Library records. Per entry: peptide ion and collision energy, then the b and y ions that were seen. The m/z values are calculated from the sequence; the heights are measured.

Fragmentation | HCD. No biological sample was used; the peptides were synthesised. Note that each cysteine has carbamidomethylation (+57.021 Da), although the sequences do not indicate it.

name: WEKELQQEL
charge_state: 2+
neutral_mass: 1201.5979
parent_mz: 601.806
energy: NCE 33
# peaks
	132.102: 100 "y1+"
	261.145: 20 "y2+"
	316.129: 56 "b2+"
	343.679: 7 "b5++"
	389.203: 19 "y3+"
	407.708: 47 "b6++"
	444.224: 13 "b3+"
	471.738: 11 "b7++"
	517.262: 6 "y4+"
	536.259: 5 "b8++"
	573.267: 60 "b4+"
	630.346: 4 "y5+"
	686.351: 48 "b5+"
	814.409: 70 "b6+"
	887.483: 68 "y7+"
	942.468: 32 "b7+"
	1016.526: 35 "y8+"
	1071.510: 16 "b8+"

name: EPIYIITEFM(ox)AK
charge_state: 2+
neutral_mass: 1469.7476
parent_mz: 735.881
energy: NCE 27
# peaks
	147.113: 2 "y1+"
	218.150: 3 "y2+"
	227.103: 5 "b2+"
	340.187: 7 "b3+"
	365.185: 6 "y3+"
	428.218: 1 "y7++"
	484.760: 1 "y8++"
	503.250: 10 "b4+"
	512.254: 14 "y4+"
	566.291: 2 "y9++"
	616.334: 8 "b5+"
	622.833: 1 "y10++"
	641.296: 13 "y5+"
	671.360: 5 "y11++"
	729.418: 3 "b6+"
	742.344: 66 "y6+"
	830.466: 1 "b7+"
	855.428: 100 "y7+"
	959.508: 1 "b8+"
	968.512: 47 "y8+"
	1106.577: 1 "b9+"
	1131.575: 29 "y9+"
	1244.660: 6 "y10+"

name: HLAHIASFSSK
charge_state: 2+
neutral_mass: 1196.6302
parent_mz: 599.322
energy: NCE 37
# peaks
	147.113: 18 "y1+"
	234.145: 27 "y2+"
	251.150: 100 "b2+"
	286.669: 10 "b5++"
	321.177: 23 "y3+"
	322.187: 58 "b3+"
	365.703: 11 "b7++"
	438.732: 11 "y8++"
	459.246: 18 "b4+"
	468.245: 9 "y4+"
	474.251: 8 "y9++"
	555.277: 18 "y5+"
	572.330: 14 "b5+"
	626.314: 41 "y6+"
	643.367: 7 "b6+"
	730.399: 7 "b7+"
	739.398: 26 "y7+"
	876.457: 20 "y8+"
	877.468: 10 "b8+"
	947.495: 50 "y9+"
	1060.579: 6 "y10+"

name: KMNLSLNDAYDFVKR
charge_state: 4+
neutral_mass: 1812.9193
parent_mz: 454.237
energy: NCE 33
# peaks
	175.119: 100 "y1+"
	244.138: 2 "b4++"
	260.143: 4 "b2+"
	275.179: 14 "y4++"
	287.655: 7 "b5++"
	303.214: 22 "y2+"
	332.692: 21 "y5++"
	374.186: 34 "b3+"
	402.282: 24 "y3+"
	414.224: 52 "y6++"
	449.743: 51 "y7++"
	487.270: 34 "b4+"
	507.256: 36 "y8++"
	549.351: 59 "y4+"
	564.278: 30 "y9++"
	574.302: 41 "b5+"
	620.820: 5 "y10++"
	664.378: 87 "y5+"
	687.386: 11 "b6+"
	827.441: 46 "y6+"
	898.478: 16 "y7+"
	1013.505: 7 "y8+"

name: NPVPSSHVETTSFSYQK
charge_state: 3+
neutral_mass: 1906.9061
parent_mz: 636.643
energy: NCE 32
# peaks
	147.113: 12 "y1+"
	212.103: 27 "b2+"
	275.171: 8 "y2+"
	311.171: 41 "b3+"
	360.177: 3 "b7++"
	438.235: 9 "y3+"
	525.267: 12 "y4+"
	663.820: 10 "y11++"
	672.335: 8 "y5+"
	707.336: 12 "y12++"
	719.347: 2 "b7+"
	750.852: 11 "y13++"
	759.367: 15 "y6+"
	799.378: 100 "y14++"
	848.912: 10 "y15++"
	860.415: 11 "y7+"
	961.463: 20 "y8+"
	1090.505: 33 "y9+"
	1189.573: 13 "y10+"
	1326.632: 2 "y11+"
	1500.697: 1 "y13+"

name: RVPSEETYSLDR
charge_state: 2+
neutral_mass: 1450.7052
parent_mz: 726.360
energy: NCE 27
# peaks
	175.119: 100 "y1+"
	256.177: 19 "b2+"
	290.146: 2 "y2+"
	490.262: 3 "y4+"
	569.304: 16 "b5+"
	598.775: 14 "y10++"
	648.309: 4 "y11++"
	653.325: 3 "y5+"
	698.347: 20 "b6+"
	754.373: 17 "y6+"
	799.394: 6 "b7+"
	883.416: 14 "y7+"
	962.458: 7 "b8+"
	1049.490: 6 "b9+"
	1162.574: 8 "b10+"
	1196.543: 28 "y10+"
	1277.601: 72 "b11+"
	1295.611: 19 "y11+"

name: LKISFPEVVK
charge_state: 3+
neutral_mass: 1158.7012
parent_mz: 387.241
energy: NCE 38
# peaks
	147.113: 100 "y1+"
	173.128: 9 "y3++"
	242.186: 30 "b2+"
	246.181: 87 "y2+"
	286.176: 32 "y5++"
	295.189: 2 "b5++"
	345.250: 42 "y3+"
	355.270: 11 "b3+"
	442.302: 13 "b4+"
	474.292: 47 "y4+"
	571.345: 55 "y5+"
	589.371: 10 "b5+"
	718.413: 2 "y6+"
	805.445: 2 "y7+"

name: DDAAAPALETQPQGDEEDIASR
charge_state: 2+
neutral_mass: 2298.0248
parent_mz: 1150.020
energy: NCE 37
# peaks
	175.119: 14 "y1+"
	231.061: 31 "b2+"
	262.151: 8 "y2+"
	302.098: 87 "b3+"
	333.188: 19 "y3+"
	373.135: 40 "b4+"
	444.173: 12 "b5+"
	446.272: 61 "y4+"
	541.225: 3 "b6+"
	561.299: 17 "y5+"
	608.776: 4 "y11++"
	690.342: 11 "y6+"
	819.384: 37 "y7+"
	934.411: 5 "y8+"
	991.433: 17 "y9+"
	1119.491: 4 "y10+"
	1216.544: 100 "y11+"
	1344.603: 4 "y12+"
	1445.650: 22 "y13+"
	1574.693: 11 "y14+"
	1687.777: 5 "y15+"
	1855.867: 10 "y17+"

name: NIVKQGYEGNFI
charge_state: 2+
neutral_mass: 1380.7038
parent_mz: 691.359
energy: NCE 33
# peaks
	132.102: 7 "y1+"
	228.134: 100 "b2+"
	279.170: 61 "y2+"
	327.203: 30 "b3+"
	583.356: 20 "b5+"
	640.378: 12 "b6+"
	803.441: 6 "b7+"
	932.484: 8 "b8+"
	989.505: 22 "b9+"
	1055.516: 29 "y9+"
	1103.548: 47 "b10+"
	1154.584: 25 "y10+"

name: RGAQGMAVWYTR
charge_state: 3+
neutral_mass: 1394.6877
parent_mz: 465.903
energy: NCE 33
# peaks
	175.119: 33 "y1+"
	207.116: 16 "b4++"
	235.627: 4 "b5++"
	276.167: 12 "y2+"
	285.167: 2 "b3+"
	301.147: 3 "b6++"
	313.158: 2 "y4++"
	336.666: 2 "b7++"
	362.692: 1 "y5++"
	386.200: 4 "b8++"
	413.226: 6 "b4+"
	439.230: 53 "y3+"
	470.247: 76 "b5+"
	479.240: 3 "b9++"
	556.271: 2 "y9++"
	601.287: 45 "b6+"
	625.309: 100 "y4+"
	672.325: 66 "b7+"
	724.378: 26 "y5+"
	771.393: 19 "b8+"
	795.415: 25 "y6+"
	957.472: 1 "b9+"
	983.477: 1 "y8+"

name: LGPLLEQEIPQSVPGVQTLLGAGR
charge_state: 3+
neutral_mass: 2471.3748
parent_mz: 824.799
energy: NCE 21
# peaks
	171.113: 2 "b2+"
	175.119: 1 "y1+"
	232.140: 3 "y2+"
	303.178: 2 "y3+"
	360.199: 8 "y4+"
	381.250: 1 "b4+"
	408.240: 1 "y8++"
	473.283: 4 "y5+"
	494.334: 3 "b5+"
	534.812: 83 "y11++"
	584.346: 3 "y12++"
	586.367: 2 "y6+"
	623.376: 3 "b6+"
	687.415: 3 "y7+"
	740.418: 20 "y15++"
	751.435: 2 "b7+"
	815.473: 7 "y8+"
	880.477: 6 "b8+"
	914.542: 1 "y9+"
	971.563: 3 "y10+"
	993.562: 58 "b9+"
	1068.616: 100 "y11+"
	1090.614: 1 "b10+"
	1167.684: 1 "y12+"
	1218.673: 2 "b11+"
	1254.716: 1 "y13+"
	1305.705: 3 "b12+"
	1404.773: 19 "b13+"
	1657.916: 1 "b16+"

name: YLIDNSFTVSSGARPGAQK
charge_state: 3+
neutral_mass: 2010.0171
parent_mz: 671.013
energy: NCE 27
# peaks
	147.113: 5 "y1+"
	277.155: 41 "b2+"
	390.239: 2 "b3+"
	436.241: 1 "y9++"
	479.757: 4 "y10++"
	500.283: 5 "y5+"
	505.266: 2 "b4+"
	529.291: 3 "y11++"
	579.815: 9 "y12++"
	619.309: 1 "b5+"
	653.349: 17 "y13++"
	696.865: 13 "y14++"
	753.887: 22 "y15++"
	784.442: 5 "y8+"
	811.400: 62 "y16++"
	867.942: 100 "y17++"
	868.934: 26 "b17++"
	871.474: 5 "y9+"
	924.484: 10 "y18++"
	958.506: 12 "y10+"
	1057.575: 4 "y11+"
	1158.623: 4 "y12+"
	1305.691: 1 "y13+"